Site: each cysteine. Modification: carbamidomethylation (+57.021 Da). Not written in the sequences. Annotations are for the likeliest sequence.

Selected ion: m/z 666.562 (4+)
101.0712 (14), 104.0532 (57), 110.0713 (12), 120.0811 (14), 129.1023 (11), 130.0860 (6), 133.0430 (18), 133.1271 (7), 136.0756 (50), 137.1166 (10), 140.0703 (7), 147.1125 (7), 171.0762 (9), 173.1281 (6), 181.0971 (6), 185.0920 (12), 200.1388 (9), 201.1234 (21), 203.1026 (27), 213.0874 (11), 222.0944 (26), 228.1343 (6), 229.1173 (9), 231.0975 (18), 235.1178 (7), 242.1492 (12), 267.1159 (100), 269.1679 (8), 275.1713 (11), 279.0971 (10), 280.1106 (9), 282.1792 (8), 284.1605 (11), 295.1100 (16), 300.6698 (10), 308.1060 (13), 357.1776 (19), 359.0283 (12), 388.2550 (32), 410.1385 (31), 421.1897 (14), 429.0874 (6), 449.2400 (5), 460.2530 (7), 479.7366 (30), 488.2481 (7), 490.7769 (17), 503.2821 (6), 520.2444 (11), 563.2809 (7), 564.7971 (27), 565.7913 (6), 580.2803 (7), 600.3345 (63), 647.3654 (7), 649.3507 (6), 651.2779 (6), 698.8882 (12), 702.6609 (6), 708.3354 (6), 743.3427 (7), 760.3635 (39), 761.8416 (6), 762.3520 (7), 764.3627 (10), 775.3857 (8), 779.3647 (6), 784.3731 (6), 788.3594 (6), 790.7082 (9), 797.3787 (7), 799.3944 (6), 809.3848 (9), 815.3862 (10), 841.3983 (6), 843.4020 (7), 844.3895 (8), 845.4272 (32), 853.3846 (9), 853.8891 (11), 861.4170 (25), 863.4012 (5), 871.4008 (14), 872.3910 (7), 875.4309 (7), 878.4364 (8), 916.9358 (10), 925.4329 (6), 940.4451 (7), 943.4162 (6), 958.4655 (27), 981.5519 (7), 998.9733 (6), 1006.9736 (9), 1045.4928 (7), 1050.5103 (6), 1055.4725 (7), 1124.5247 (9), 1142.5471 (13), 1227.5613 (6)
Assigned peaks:
- 147.1125: y1 +K
- 275.1713: y3 +GA
- 388.2550: y4 +L
- 503.2821: y5 +D
- 600.3345: y6 +P
- 300.6698: y6^2
- 760.3635: y7 +C
- 861.4170: y8 +T
- 958.4655: y9 +P
- 479.7366: y9^2
- 1045.4928: y10 +S
- 1142.5471: y11 +P
- 1006.9736: y19^2
- 295.1100: b2 +MY
- 410.1385: b3 +D
- 651.2779: b5 +LQ
- 853.3846: b15^2
- 129.1023: y1-18
- 130.0860: y1-17
- 200.1388: y2-18
- 201.1234: y2-17
- 743.3427: y7-17
- 843.4020: y8-18
- 844.3895: y8-17
- 940.4451: y9-18
- 916.9358: y18-17^2
- 267.1159: a2
- 185.0920: internal PS
- 213.0874: internal PD
- 229.1173: internal DL
- 242.1492: internal LQ
- 279.0971: internal YD
- 357.1776: internal DLQ
- 101.0712: imm(Q)
- 104.0532: imm(M)
- 110.0713: imm(H)
- 133.0430: imm(C(cam))
- 136.0756: imm(Y)
- 853.8891: b15^2 iso1
Interpretation: MYDLQYQGGHKEAPSPTCPDLGAK
Confidence: 0.99
Next best: none
PTMs: only the fixed ones
Elemental formula: C115H175N31O38S2
Theoretical neutral mass: 2662.2156 Da
Matched intensity: 57%
Bond coverage: 13 of 23
Source protein: E3 SUMO-protein ligase CBX4 (CBX4, O00257)
Residues: 168-191
Protein's organism: Homo sapiens
Precursor neutral mass: 2662.219 Da

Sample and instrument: The specimen is from Homo sapiens. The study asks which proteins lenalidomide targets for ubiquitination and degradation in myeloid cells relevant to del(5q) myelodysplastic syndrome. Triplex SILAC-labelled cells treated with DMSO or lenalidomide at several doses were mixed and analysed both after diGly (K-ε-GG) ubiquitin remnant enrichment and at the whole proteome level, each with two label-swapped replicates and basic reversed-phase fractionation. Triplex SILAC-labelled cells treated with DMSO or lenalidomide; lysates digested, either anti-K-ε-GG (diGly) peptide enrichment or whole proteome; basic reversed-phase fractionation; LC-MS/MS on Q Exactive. Sample conditions: extract: whole proteome; method: triplex SILAC (light/medium/heavy), basic reversed-phase fractionation, Q Exactive; silac mix: light DMSO, medium lenalidomide 1 uM, heavy lenalidomide 10 uM; fraction: 02. The protein sample was treated with trypsin for digestion. These are HCD spectra.